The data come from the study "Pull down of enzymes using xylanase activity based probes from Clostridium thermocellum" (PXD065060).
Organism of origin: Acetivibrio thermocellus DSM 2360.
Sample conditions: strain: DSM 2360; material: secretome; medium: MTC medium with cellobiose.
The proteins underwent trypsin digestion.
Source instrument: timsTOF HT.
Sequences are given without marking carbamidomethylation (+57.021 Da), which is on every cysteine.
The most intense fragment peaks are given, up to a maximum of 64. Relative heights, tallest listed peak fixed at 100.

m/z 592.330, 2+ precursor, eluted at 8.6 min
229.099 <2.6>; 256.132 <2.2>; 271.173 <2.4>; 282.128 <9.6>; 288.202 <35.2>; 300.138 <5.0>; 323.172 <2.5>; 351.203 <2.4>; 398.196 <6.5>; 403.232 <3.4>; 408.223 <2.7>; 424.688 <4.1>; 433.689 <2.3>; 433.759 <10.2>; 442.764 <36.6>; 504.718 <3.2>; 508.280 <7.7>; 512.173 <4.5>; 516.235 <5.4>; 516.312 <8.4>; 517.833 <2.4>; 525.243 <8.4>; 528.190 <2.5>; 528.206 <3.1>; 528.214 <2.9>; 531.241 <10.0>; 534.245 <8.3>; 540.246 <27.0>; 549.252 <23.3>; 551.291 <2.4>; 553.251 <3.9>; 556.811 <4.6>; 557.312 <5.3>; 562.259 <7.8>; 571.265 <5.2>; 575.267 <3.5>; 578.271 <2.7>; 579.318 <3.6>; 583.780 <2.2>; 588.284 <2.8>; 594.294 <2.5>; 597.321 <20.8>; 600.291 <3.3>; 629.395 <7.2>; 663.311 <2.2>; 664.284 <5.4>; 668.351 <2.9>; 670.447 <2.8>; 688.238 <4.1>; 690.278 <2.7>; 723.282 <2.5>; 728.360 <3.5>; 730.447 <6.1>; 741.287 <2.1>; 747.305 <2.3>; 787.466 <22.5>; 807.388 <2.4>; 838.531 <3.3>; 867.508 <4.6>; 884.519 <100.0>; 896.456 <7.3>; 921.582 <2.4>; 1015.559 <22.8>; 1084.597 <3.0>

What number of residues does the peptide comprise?
11 residues long.

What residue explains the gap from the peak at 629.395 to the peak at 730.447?
They sit 101.052 apart, and that matches threonine (T) (residue mass 101.048).

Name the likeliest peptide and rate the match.
APMPGTILDIR
Conf.: 99%

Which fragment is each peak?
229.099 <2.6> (internal PM); 256.132 <2.2> (?); 271.173 <2.4> (y2-NH3); 282.128 <9.6> (b3-H2O); 288.202 <35.2> (y2); 300.138 <5.0> (b3); 323.172 <2.5> (?); 351.203 <2.4> (?); 398.196 <6.5> (?); 403.232 <3.4> (y3); 408.223 <2.7> (?); 424.688 <4.1> (?); 433.689 <2.3> (?); 433.759 <10.2> (y8-H2O²⁺); 442.764 <36.6> (y8²⁺); 504.718 <3.2> (?); 508.280 <7.7> (y9²⁺); 512.173 <4.5> (?); 516.235 <5.4> (?); 516.312 <8.4> (y4); 517.833 <2.4> (?); 525.243 <8.4> (?); 528.190 <2.5> (?); 528.206 <3.1> (?); 528.214 <2.9> (?); 531.241 <10.0> (?); 534.245 <8.3> (?); 540.246 <27.0> (?); 549.252 <23.3> (?); 551.291 <2.4> (?); 553.251 <3.9> (?); 556.811 <4.6> (y10²⁺); 557.312 <5.3> (y10²⁺ iso1); 562.259 <7.8> (?); 571.265 <5.2> (?); 575.267 <3.5> (?); 578.271 <2.7> (?); 579.318 <3.6> (?); 583.780 <2.2> (?); 588.284 <2.8> (?); 594.294 <2.5> (?); 597.321 <20.8> (internal PGTILD); 600.291 <3.3> (?); 629.395 <7.2> (y5); 663.311 <2.2> (?); 664.284 <5.4> (?); 668.351 <2.9> (b7); 670.447 <2.8> (?); 688.238 <4.1> (?); 690.278 <2.7> (?); 723.282 <2.5> (?); 728.360 <3.5> (?); 730.447 <6.1> (y6); 741.287 <2.1> (?); 747.305 <2.3> (?); 787.466 <22.5> (y7); 807.388 <2.4> (?); 838.531 <3.3> (?); 867.508 <4.6> (?); 884.519 <100.0> (y8); 896.456 <7.3> (b9); 921.582 <2.4> (?); 1015.559 <22.8> (y9); 1084.597 <3.0> (?)

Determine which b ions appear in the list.
b3, b7 and b9.

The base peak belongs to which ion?
m/z 884.519, ion y8, the last 8 residues (PGTILDIR), charge 1+.

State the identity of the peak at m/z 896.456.
m/z 896.456 = b9; the first 9 residues (APMPGTILD), charge 1+.